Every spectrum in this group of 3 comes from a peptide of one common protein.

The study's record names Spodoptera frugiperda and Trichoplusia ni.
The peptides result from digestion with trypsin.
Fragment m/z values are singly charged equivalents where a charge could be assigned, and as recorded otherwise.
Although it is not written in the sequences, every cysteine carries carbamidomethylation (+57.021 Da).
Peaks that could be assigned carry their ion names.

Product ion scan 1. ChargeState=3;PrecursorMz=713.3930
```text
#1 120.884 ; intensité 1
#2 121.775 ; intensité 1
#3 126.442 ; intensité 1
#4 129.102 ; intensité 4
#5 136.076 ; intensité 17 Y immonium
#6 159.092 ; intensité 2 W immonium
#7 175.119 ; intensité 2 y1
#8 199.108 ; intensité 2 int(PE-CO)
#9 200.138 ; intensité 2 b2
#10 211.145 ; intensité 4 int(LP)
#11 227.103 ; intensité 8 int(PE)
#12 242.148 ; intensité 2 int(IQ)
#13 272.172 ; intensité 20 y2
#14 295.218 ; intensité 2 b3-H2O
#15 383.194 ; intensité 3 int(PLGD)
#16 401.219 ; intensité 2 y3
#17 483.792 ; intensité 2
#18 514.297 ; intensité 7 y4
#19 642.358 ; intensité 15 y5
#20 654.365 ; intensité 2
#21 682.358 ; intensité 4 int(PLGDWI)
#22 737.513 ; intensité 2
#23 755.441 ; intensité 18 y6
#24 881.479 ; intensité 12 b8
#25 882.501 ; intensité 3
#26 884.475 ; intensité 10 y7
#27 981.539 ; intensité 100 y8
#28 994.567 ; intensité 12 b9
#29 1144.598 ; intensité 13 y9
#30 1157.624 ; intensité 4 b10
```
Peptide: AKLPLGDWIYPEIQLEPR
Confidence in the match: 99%

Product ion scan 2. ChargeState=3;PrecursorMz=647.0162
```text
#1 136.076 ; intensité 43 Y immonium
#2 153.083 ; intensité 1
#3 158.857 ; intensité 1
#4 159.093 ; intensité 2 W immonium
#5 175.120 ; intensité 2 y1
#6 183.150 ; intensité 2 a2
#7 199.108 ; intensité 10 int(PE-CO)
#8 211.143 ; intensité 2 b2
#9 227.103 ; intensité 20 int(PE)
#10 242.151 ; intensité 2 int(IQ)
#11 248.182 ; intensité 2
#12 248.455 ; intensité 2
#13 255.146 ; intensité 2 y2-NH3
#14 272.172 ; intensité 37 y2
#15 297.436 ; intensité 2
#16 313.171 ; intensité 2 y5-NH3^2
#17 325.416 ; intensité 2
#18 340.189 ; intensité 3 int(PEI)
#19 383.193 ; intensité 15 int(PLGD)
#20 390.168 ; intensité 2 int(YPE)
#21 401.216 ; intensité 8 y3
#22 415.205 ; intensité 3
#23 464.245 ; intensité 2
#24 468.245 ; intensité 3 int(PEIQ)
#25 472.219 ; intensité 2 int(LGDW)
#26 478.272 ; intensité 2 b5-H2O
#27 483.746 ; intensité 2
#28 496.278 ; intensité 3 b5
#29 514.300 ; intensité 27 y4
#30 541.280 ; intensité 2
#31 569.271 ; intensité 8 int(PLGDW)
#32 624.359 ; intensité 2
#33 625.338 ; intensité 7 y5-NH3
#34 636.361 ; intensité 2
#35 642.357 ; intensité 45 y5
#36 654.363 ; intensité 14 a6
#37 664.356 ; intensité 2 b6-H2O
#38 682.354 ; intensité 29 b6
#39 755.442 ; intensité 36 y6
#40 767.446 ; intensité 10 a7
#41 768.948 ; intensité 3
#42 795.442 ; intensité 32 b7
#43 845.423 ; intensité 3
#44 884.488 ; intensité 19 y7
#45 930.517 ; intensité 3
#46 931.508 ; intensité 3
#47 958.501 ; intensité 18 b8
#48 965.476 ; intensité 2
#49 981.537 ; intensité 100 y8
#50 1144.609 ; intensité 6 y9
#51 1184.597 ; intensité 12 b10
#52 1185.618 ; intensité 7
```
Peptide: LPLGDWIYPEIQLEPR
Confidence in the match: 99%

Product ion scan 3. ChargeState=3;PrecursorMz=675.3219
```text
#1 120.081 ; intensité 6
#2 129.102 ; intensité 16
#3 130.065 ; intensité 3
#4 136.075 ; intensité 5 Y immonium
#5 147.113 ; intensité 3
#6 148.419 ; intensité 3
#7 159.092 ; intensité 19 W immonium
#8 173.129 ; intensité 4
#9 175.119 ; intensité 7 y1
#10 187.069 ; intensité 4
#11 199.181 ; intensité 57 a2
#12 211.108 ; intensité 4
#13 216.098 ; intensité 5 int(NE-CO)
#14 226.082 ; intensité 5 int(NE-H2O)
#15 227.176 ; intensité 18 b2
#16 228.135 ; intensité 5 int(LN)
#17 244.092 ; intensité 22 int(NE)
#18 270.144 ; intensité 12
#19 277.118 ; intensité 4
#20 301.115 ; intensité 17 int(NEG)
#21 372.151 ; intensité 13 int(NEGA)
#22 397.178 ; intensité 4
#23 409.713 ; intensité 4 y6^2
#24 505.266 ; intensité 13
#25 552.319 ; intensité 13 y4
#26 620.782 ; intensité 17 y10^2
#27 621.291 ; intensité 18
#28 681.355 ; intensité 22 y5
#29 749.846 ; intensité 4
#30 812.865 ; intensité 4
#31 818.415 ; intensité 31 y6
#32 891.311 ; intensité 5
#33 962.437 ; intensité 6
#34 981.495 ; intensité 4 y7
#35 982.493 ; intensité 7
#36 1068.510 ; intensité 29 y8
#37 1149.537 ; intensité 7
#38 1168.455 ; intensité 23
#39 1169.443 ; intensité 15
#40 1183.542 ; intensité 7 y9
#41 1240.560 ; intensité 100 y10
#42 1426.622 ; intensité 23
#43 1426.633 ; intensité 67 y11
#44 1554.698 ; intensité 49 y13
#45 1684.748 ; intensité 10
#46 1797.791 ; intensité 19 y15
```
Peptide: ILNEGAWGDSYHEYTLR
Confidence in the match: 99%

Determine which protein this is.
Uncharacterized protein LOC113498223 (LOC113498223, A0A7E5W0X5, Trichoplusia ni).